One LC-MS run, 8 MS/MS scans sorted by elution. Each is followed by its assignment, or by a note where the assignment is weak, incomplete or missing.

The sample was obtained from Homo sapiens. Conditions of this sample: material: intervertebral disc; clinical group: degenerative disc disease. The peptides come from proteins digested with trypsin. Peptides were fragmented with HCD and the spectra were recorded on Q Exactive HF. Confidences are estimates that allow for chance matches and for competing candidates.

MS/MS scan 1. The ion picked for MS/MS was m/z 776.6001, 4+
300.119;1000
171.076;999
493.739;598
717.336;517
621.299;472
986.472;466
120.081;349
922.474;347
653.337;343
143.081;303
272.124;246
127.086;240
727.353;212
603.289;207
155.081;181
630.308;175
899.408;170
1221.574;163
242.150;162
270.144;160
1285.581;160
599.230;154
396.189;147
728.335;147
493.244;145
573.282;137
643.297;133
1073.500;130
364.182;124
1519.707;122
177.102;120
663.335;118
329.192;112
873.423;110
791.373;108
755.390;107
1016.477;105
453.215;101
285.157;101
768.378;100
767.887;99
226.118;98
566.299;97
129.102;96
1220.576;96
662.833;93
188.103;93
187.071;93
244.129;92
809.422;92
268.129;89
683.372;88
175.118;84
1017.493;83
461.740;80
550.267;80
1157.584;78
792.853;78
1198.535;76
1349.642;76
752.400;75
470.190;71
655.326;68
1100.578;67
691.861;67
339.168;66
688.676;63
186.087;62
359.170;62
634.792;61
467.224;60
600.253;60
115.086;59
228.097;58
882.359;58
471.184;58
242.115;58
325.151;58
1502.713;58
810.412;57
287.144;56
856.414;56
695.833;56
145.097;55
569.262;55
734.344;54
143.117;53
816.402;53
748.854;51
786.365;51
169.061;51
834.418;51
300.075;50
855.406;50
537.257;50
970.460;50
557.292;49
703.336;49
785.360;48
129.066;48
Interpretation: GPP[+15.9949]GPAGAP[+15.9949]GPQGFQGNP[+15.9949]GEP[+15.9949]GEP[+15.9949]GVSGP[+15.9949]MGPR - 0.65; or GP[+15.9949]PGPAGAP[+15.9949]GPQGFQGNP[+15.9949]GEP[+15.9949]GEP[+15.9949]GVSGPM[+15.9949]GPR - 0.05; or something else - 0.30
Positional isomers that this scan does not fully resolve.
Fragment ions (best match): 175.118 y1, 329.192 y3, 573.282 y5, 287.144 y5^2, 630.308 y6, 717.336 y7, 359.170 y7^2, 816.402 y8, 873.423 y9, 986.472 y10, 493.739 y10^2, 1285.581 y13, 643.297 y13^2, 792.853 y16^2, 155.081 b2, 268.129 b3, 325.151 b4, 493.244 b6, 550.267 b7, 621.299 b8, 734.344 b9, 791.373 b10, 1016.477 b12, 1073.500 b13, 1220.576 b14, 1519.707 b17, 855.406 y9-H2O, 603.289 b8-H2O, 127.086 a2, 226.118 int(GPA), 242.115 int(GAP[+15.9949]), 244.129 int(GVS), 270.144 int(P[+15.9949]GV), 300.119 int(P[+15.9949]GE), 339.168 int(P[+15.9949]GPA), 396.189 int(P[+15.9949]GPQ), 467.224 int(P[+15.9949]GPAGA), 470.190 int(P[+15.9949]GEP[+15.9949]G), 599.230 int(P[+15.9949]GEP[+15.9949]GE), 120.081 Imm-F

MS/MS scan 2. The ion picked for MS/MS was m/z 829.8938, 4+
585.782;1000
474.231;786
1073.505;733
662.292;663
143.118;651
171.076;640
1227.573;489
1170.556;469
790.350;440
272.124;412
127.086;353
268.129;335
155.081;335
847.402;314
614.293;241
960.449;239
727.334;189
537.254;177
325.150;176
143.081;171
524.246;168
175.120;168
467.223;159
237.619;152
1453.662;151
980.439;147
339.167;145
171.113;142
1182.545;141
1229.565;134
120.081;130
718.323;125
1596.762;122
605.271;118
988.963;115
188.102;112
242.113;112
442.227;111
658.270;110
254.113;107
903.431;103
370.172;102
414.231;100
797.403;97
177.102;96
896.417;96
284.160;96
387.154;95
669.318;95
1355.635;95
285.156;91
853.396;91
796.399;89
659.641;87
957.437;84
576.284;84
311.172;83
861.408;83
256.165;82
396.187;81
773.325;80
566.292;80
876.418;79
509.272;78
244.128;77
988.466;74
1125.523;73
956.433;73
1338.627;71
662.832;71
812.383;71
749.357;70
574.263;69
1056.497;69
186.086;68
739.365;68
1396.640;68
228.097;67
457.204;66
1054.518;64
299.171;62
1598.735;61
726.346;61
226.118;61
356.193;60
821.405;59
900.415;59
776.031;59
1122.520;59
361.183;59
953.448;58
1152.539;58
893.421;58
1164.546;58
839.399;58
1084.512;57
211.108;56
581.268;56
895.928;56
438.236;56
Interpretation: GLP[+15.9949]GTP[+15.9949]GTDGP[+15.9949]KGASGPAGPP[+15.9949]GAQGPP[+15.9949]GLQGMP[+15.9949]GER - 0.60; or GLP[+15.9949]GTP[+15.9949]GTDGPKGASGP[+15.9949]AGPP[+15.9949]GAQGPP[+15.9949]GLQGMP[+15.9949]GER - 0.15; or something else - 0.25
Positional isomers that this scan does not fully resolve.
Fragment ions (best match): 175.120 y1, 361.183 y3, 474.231 y4, 237.619 y4^2, 605.271 y5, 662.292 y6, 790.350 y7, 903.431 y8, 960.449 y9, 1073.505 y10, 537.254 y10^2, 1170.556 y11, 585.782 y11^2, 1227.573 y12, 614.293 y12^2, 1355.635 y13, 847.402 y17^2, 988.466 y21^2, 171.113 b2, 284.160 b3, 442.227 b5, 812.383 b19^2, 1122.520 b26^2, 457.204 y4-NH3, 773.325 y7-NH3, 1152.539 y11-H2O, 669.318 y13-H2O^2, 980.439 b11-H2O, 143.118 a2, 256.165 a3, 127.086 int(GP-CO), 143.081 int(P[+15.9949]G-CO), 155.081 int(GP), 171.076 int(P[+15.9949]G), 186.086 int(QG), 211.108 int(PP[+15.9949]), 226.118 int(GPA), 242.113 int(SGP), 254.113 int(P[+15.9949]GT-H2O), 268.129 int(GPP[+15.9949]), 272.124 int(P[+15.9949]GT), 299.171 int(GP[+15.9949]K), 325.150 int(GPP[+15.9949]G), 339.167 int(AGPP[+15.9949]), 356.193 int(GP[+15.9949]KG), 370.172 int(P[+15.9949]GAQ), 387.154 int(P[+15.9949]GTD), 396.187 int(QGPP[+15.9949]), 467.223 int(PP[+15.9949]GAQ), 509.272 int(PP[+15.9949]GLQ), 524.246 int(PP[+15.9949]GAQG), 566.292 int(PP[+15.9949]GLQG), 988.963 y21^2 13C

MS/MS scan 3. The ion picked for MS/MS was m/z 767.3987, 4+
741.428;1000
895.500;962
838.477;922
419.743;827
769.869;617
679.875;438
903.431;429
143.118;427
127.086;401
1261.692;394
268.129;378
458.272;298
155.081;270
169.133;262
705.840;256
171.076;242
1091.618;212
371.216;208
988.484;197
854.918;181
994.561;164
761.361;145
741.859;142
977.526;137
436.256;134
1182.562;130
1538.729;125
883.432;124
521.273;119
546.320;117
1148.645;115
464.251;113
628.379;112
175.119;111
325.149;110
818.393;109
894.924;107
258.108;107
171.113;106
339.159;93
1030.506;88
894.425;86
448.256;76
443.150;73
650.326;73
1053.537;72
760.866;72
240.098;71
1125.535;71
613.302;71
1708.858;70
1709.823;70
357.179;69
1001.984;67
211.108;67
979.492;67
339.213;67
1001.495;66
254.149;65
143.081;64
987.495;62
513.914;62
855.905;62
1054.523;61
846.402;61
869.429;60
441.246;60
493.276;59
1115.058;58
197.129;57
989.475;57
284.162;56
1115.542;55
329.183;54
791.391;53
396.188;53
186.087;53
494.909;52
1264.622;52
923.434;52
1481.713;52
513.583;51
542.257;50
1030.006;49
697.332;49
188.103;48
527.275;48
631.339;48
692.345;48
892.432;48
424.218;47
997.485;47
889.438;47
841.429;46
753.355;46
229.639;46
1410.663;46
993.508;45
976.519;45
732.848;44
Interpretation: unidentified

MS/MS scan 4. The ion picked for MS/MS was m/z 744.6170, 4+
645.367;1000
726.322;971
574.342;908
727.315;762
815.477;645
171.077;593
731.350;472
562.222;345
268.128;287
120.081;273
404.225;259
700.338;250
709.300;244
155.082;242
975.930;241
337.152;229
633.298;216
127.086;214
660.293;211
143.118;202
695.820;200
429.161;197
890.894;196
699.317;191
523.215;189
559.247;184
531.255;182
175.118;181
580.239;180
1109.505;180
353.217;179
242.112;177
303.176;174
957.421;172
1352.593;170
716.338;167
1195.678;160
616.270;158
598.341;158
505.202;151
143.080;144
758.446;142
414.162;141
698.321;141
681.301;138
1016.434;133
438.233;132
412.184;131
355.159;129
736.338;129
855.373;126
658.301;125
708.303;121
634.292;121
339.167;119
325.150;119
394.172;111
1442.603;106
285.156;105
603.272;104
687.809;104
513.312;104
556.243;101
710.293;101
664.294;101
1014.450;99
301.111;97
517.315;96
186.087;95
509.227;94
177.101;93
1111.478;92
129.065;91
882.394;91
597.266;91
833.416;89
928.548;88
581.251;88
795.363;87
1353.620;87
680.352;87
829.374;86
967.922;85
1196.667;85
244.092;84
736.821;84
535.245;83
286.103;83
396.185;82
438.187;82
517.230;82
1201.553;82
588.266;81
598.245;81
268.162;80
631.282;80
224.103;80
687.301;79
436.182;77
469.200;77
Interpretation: GDAGQP[+15.9949]GEKGSP[+15.9949]GAQGP[+15.9949]P[+15.9949]GAP[+15.9949]GPLGIAGITGAR - 0.30; or something else - 0.70
Fragment ions: 175.118 y1, 303.176 y3, 404.225 y4, 517.315 y5, 574.342 y6, 645.367 y7, 758.446 y8, 815.477 y9, 928.548 y10, 513.312 y11^2, 1195.678 y13, 598.341 y13^2, 244.092 b3, 301.111 b4, 855.373 b19^2, 890.894 b20^2, 975.930 b22^2, 1109.505 b25^2, 1201.553 b27^2, 1352.593 b15-NH3, 882.394 b20-NH3^2, 242.112 int(P[+15.9949]GA), 268.128 int(P[+15.9949]GP), 339.167 int(AP[+15.9949]GP), 355.159 int(P[+15.9949]P[+15.9949]GA), 412.184 int(QGP[+15.9949]P[+15.9949]), 438.233 int(P[+15.9949]GPLG)

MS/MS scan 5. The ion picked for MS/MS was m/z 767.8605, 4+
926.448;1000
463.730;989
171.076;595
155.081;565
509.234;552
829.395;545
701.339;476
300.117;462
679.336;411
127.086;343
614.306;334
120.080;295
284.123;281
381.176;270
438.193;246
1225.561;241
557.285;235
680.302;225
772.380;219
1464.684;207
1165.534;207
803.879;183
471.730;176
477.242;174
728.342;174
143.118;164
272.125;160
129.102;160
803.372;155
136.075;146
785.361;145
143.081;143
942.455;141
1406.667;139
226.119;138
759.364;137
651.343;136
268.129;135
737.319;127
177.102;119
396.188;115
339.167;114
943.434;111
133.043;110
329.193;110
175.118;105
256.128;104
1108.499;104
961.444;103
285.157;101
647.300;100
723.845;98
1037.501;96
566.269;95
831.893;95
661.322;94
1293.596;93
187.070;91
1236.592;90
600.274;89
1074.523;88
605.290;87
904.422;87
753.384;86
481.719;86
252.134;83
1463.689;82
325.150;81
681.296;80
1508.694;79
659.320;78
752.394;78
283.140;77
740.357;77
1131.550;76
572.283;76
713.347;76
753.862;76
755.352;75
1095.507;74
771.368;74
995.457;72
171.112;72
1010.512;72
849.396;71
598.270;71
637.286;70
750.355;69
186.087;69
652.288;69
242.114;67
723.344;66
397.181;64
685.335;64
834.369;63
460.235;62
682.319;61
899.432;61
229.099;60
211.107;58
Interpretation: GLP[+15.9949]GPP[+15.9949]GAP[+15.9949]GPQGFQGPPGEP[+15.9949]GEPGASGPMGPR - 0.65; or something else - 0.35
Fragment ions: 175.118 y1, 329.193 y3, 460.235 y4, 557.285 y5, 614.306 y6, 701.339 y7, 772.380 y8, 829.395 y9, 926.448 y10, 463.730 y10^2, 1225.561 y13, 1508.694 y16, 803.372 y17^2, 171.112 b2, 679.336 b8, 849.396 b10, 1074.523 b12, 1131.550 b13, 1406.667 b15, 1463.689 b16, 755.352 y8-NH3, 661.322 b8-H2O, 143.118 a2, 651.343 a8, 226.119 int(PGA), 242.114 int(P[+15.9949]GA), 252.134 int(GPP), 268.129 int(P[+15.9949]GP), 283.140 int(GPQ), 284.123 int(PGE), 300.117 int(GEP[+15.9949]), 325.150 int(GPP[+15.9949]G), 339.167 int(PP[+15.9949]GA), 381.176 int(P[+15.9949]GPP[+15.9949]), 396.188 int(P[+15.9949]GPQ), 509.234 int(P[+15.9949]GPP[+15.9949]GA), 600.274 int(P[+15.9949]GPQGF), 120.080 Imm-F, 803.879 y17^2 13C

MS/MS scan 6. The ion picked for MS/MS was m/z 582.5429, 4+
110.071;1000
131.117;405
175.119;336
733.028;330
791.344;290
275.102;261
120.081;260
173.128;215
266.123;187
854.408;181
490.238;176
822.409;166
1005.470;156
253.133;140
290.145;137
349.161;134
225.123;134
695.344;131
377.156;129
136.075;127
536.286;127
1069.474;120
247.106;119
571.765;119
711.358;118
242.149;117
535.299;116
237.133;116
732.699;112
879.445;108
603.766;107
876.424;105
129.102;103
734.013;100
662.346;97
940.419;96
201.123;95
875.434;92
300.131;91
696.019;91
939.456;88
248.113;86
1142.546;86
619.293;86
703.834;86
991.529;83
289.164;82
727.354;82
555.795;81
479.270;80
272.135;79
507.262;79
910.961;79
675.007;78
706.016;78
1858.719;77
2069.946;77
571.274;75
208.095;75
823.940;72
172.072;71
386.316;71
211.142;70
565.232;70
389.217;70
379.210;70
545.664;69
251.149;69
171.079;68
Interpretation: LQGAHLTSILSHEEQM[+15.9949]FVN[+0.9840]R - 0.90
Fragment ions: 175.119 y1, 290.145 y2, 389.217 y3, 536.286 y4, 940.419 y7, 1069.474 y8, 603.766 y9^2, 703.834 y11^2, 854.408 y14^2, 910.961 y15^2, 696.019 y18^3, 242.149 b2, 507.262 b5, 272.135 y2-H2O, 876.424 y7-CH4SO, 1005.470 y8-CH4SO, 571.765 y9-CH4SO^2, 822.409 y14-CH4SO^2, 225.123 b2-NH3, 490.238 b5-NH3, 379.210 int(GAHL), 110.071 Imm-H, 120.081 Imm-F

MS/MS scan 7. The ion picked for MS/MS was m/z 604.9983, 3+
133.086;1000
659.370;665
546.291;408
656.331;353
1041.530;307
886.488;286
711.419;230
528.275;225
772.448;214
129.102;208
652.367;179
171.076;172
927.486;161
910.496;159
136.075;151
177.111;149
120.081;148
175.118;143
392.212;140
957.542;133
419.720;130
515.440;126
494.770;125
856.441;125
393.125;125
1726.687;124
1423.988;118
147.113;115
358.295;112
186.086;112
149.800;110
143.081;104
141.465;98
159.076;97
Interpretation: IREQ[+0.9840]QLSANIIEELR - 0.70; or IREQQ[+0.9840]LSANIIEELR - 0.25
Positional isomers that this scan does not fully resolve.
Fragment ions (best match): 175.118 y1, 546.291 y4, 659.370 y5, 772.448 y6, 886.488 y7, 957.542 y8, 528.275 b4, 656.331 b5, 856.441 b7, 927.486 b8, 1041.530 b9, 419.720 b7-H2O^2, 159.076 int(SA), 186.086 int(AN)

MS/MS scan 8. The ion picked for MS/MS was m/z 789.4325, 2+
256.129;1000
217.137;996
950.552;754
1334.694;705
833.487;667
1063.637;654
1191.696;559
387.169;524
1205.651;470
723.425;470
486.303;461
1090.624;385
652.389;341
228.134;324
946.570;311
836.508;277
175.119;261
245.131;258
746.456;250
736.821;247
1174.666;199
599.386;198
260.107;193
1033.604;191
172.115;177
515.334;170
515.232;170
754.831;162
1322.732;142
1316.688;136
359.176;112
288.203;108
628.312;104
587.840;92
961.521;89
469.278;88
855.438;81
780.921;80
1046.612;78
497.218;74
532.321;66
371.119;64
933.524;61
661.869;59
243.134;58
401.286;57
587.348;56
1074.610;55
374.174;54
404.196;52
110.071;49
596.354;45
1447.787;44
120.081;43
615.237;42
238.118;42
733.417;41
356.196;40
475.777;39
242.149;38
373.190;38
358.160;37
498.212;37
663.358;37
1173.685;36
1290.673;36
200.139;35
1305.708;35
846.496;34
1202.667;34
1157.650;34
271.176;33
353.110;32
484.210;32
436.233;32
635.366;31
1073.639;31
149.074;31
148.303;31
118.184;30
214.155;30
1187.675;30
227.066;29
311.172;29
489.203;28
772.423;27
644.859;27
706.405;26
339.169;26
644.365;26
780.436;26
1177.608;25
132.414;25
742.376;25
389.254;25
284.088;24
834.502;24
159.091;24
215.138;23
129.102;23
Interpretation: [+27.9949]-NLMQLNLAHNILR - 0.85; or something else - 0.15
Fragment ions: 175.119 y1, 288.203 y2, 401.286 y3, 515.334 y4, 652.389 y5, 723.425 y6, 836.508 y7, 950.552 y8, 475.777 y8^2, 1063.637 y9, 532.321 y9^2, 1191.696 y10, 596.354 y10^2, 1322.732 y11, 661.869 y11^2, 256.129 b2, 387.169 b3, 515.232 b4, 628.312 b5, 855.438 b7, 1290.673 b11, 271.176 y2-NH3, 635.366 y5-NH3, 706.405 y6-NH3, 933.524 y8-NH3, 1046.612 y9-NH3, 1174.666 y10-NH3, 587.840 y10-NH3^2, 1305.708 y11-NH3, 238.118 b2-H2O, 497.218 b4-H2O, 228.134 a2, 359.176 a3, 780.921 prec-NH3^2, 214.155 int(QL-CO), 217.137 int(LM-CO), 242.149 int(QL), 245.131 int(LM), 260.107 int(MQ), 373.190 int(LMQ), 436.233 int(NLAH), 469.278 int(QLNL), 110.071 Imm-H